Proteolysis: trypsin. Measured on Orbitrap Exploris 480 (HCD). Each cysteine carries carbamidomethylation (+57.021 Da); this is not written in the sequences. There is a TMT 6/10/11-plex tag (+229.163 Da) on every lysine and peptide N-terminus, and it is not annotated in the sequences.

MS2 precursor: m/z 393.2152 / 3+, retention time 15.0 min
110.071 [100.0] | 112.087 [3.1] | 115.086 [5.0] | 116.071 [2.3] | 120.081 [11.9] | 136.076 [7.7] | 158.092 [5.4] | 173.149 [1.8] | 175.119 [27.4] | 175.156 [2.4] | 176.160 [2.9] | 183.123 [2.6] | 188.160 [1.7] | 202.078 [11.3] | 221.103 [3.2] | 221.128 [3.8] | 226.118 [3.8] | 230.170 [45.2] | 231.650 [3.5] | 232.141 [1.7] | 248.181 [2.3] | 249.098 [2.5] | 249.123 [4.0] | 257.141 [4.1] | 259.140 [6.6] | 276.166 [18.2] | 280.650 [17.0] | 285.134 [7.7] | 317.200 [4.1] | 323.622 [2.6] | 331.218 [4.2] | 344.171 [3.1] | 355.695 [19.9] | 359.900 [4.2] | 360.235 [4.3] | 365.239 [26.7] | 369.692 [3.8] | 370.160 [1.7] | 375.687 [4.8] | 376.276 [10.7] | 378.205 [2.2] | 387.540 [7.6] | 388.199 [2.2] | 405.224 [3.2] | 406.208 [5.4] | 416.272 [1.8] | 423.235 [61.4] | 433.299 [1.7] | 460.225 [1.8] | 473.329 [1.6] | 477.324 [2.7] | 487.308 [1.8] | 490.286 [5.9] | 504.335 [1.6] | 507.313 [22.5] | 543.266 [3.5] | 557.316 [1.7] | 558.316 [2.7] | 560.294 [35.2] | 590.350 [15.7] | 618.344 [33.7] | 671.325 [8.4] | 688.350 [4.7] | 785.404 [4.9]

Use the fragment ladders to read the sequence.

From precursor m/z 393.2152 and charge 3+, the neutral mass comes to 1176.624 Da.

In the y series, reading runs from the C-terminus and begins at water plus a proton (19.018):
y1 175.119: +156.101 = R
y2 276.166: +101.047 = T
y3 423.235: +147.069 = F
y4 560.294: +137.059 = H
y5 688.350: +128.056 = Q
y6 785.404: +97.054 = P
Last y ion to whole peptide (MH+): 392.23 = Y with the terminal +229.16

b series, read from the N-terminus, beginning at a proton (1.007):
b2 490.286: +489.279 = a mass that would fit L/I + M(+15.99), or P + Y, after taking off the terminal +229.16
b3 618.344: +128.058 = Q

The matching peptide is YPQHFTR; 1176.624 Da is its calculated mass.

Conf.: 99%
Peaks accounted for:
110.071 immonium H
423.235 y3
230.170 tag ion
560.294 y4
618.344 b3
175.119 y1
365.239 a1
276.166 y2
280.650 y4(2+)
590.350 a3
120.081 immonium F
671.325 y5-NH3
136.076 immonium Y
285.134 HF internal
387.540 precursor-NH3(3+)
259.140 y2-NH3
490.286 b2
406.208 y3-NH3
158.092 y1-NH3
785.404 y6
688.350 y5
257.141 HF-CO internal
249.123 FT internal
221.128 FT-CO internal
369.692 b4-NH3(2+)
226.118 PQ internal
543.266 y4-NH3
405.224 y3-H2O
112.087 immonium R-NH3
378.205 b4(2+)